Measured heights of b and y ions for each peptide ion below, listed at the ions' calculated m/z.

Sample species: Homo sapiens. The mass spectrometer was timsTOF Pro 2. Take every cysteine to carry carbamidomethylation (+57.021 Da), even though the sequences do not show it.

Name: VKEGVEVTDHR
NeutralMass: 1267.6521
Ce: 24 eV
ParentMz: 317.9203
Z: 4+
mz: [312.178,414.235,427.205,428.220,521.252,528.253,627.321]
intensity: [0.56,1.00,0.08,0.43,0.59,0.57,0.36]
label: ["y2","b4","y3","y7^2+","y9^2+","y4","y5"]

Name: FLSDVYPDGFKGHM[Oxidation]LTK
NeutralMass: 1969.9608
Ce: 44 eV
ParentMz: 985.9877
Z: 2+
mz: [463.219,562.287,702.360,725.350,937.430,1246.625]
intensity: [0.83,1.00,0.18,0.78,0.41,0.49]
label: ["b4","b5","y6","b6","b8","y11"]

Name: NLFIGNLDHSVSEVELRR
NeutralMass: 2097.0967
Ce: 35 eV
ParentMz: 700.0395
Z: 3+
mz: [375.203,488.287,556.280,573.347,606.328,663.842,772.435,777.405,801.458,805.916,862.458,888.490,935.992]
intensity: [0.72,0.29,0.41,0.33,0.30,0.74,0.42,0.47,0.15,1.00,0.90,0.32,0.70]
label: ["b3","b4","b10^2+","y4","y10^2+","y11^2+","b7","y13^2+","y6","y14^2+","y15^2+","y7","y16^2+"]

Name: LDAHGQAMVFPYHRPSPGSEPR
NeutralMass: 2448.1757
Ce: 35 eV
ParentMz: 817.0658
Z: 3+
mz: [272.172,437.214,494.236,622.294,642.321,693.331,763.879,812.396,813.413,824.372,826.405,914.452,923.440,1006.992,1089.513]
intensity: [0.60,0.37,0.64,0.42,0.37,0.41,0.32,0.60,0.70,0.32,0.40,0.47,0.27,0.68,1.00]
label: ["y2","b4","b5","b6","y6","b7","y13^2+","b14^2+","y14^2+","b8","y8","y16^2+","b9","y18^2+","b20^2+"]

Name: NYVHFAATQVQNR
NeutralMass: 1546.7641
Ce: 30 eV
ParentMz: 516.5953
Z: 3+
mz: [289.162,322.677,402.195,417.220,514.241,516.289,517.773,586.302,644.347,661.309,717.368,732.346,745.395,803.383,816.432,887.469,904.431,1034.538]
intensity: [0.40,0.52,0.32,0.71,0.28,1.00,0.35,0.46,0.34,0.17,0.37,0.38,0.28,0.29,0.35,0.03,0.30,0.34]
label: ["y2","y5^2+","b7^2+","y3","b4","y4","y9^2+","y10^2+","y5","b5","y12^2+","b6","y6","b7","y7","y8","b8","y9"]

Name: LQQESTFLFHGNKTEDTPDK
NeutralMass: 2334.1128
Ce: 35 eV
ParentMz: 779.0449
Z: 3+
mz: [242.150,460.240,499.251,575.267,586.283,621.292,875.426,918.942,983.463,1047.492,1047.495,1104.517]
intensity: [1.00,0.55,0.67,0.58,0.60,0.93,0.67,0.51,0.89,0.49,0.50,0.50]
label: ["b2","y4","b4","y5","b5","y11^2+","y15^2+","y16^2+","y17^2+","y18^2+","y9","y10"]

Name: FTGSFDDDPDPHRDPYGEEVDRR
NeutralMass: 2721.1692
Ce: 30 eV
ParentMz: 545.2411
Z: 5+
mz: [331.220,337.683,393.177,430.715,446.247,545.315,560.773,674.358,696.337,770.299,813.393,860.422,885.326]
intensity: [0.57,0.32,0.40,0.78,0.39,0.19,1.00,0.18,0.18,0.25,0.33,0.25,0.09]
label: ["y2","y5^2+","b4","y7^2+","y3","y4","y9^2+","y5","y11^2+","b7","y13^2+","y7","b8"]

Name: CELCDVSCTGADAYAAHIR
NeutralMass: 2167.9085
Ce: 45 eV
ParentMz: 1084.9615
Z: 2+
mz: [425.262,496.299,567.336,678.222,730.399,777.291,801.437,1145.570]
intensity: [0.47,0.52,1.00,0.48,0.52,0.17,0.79,0.25]
label: ["y3","y4","y5","b5","y6","b6","y7","y11"]

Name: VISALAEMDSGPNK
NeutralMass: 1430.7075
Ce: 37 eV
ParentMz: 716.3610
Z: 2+
mz: [213.160,300.192,371.229,415.230,484.313,502.262,555.350,617.289,684.393,748.329,877.372,948.409,1017.492,1061.493,1132.530,1219.562]
intensity: [0.28,0.54,0.44,0.51,0.51,0.37,0.47,0.30,0.45,0.56,0.47,1.00,0.26,0.32,0.21,0.39]
label: ["b2","b3","b4","y4","b5","y5","b6","y6","b7","y7","y8","y9","b10","y10","y11","y12"]